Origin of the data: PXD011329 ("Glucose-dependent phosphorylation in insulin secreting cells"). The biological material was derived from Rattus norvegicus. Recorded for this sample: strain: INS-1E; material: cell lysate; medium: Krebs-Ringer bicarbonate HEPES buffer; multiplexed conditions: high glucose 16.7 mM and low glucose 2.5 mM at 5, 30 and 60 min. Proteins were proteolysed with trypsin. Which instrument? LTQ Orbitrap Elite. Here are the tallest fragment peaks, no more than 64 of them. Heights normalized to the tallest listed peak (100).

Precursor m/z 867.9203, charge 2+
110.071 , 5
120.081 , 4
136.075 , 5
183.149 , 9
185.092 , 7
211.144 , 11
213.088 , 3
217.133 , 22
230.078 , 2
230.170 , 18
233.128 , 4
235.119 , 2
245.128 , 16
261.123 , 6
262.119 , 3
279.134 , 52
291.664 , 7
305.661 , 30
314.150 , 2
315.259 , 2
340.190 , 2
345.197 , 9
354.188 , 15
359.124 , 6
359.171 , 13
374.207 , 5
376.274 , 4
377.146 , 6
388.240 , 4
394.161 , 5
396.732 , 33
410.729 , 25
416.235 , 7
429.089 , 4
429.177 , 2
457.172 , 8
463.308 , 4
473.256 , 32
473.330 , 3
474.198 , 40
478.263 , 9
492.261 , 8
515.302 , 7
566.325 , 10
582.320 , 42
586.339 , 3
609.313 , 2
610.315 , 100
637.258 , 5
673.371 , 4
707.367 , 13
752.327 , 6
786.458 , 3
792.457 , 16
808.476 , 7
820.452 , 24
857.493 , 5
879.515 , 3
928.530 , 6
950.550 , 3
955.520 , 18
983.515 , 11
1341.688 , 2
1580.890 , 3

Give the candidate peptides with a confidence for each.
(+229.16)-DAGHPLYPFNDPY (confident, 99%)

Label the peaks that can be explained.
279.134,y2 +PY
394.161,y3 +D
752.327,y6 +PFN
345.197,b1 +(+229.16)-D
416.235,b2 +A
473.256,b3 +G
610.315,b4 +H
707.367,b5 +P
820.452,b6 +L
410.729,b6++
983.515,b7 +Y
492.261,b7++
1341.688,b10 +PFN
261.123,y2-H2O
637.258,y5-H2O
388.240,a2
582.320,a4
792.457,a6
955.520,a7
183.149,internal-PL-CO
185.092,internal-DP-CO
211.144,internal-PL
213.088,internal-DP
217.133,internal-PF-CO
230.078,internal-ND
235.119,internal-HP
245.128,internal-PF
262.119,internal-FN
359.171,internal-PFN
374.207,internal-PLY
377.146,internal-FND
474.198,internal-PFND
110.071,imm(H)
120.081,imm(F)
136.075,imm(Y)
230.170,whole tag

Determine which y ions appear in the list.
y2, y3 and y6.

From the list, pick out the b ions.
b1, b2, b3, b4, b5, b6, b7 and b10.

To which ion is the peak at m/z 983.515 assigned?
The peak at m/z 983.515 comes from b7, that is, the first 7 residues (DAGHPLY), charge 1+.

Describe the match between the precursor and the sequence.
That is an error of +0.5 ppm, since the calculated m/z is 867.9199.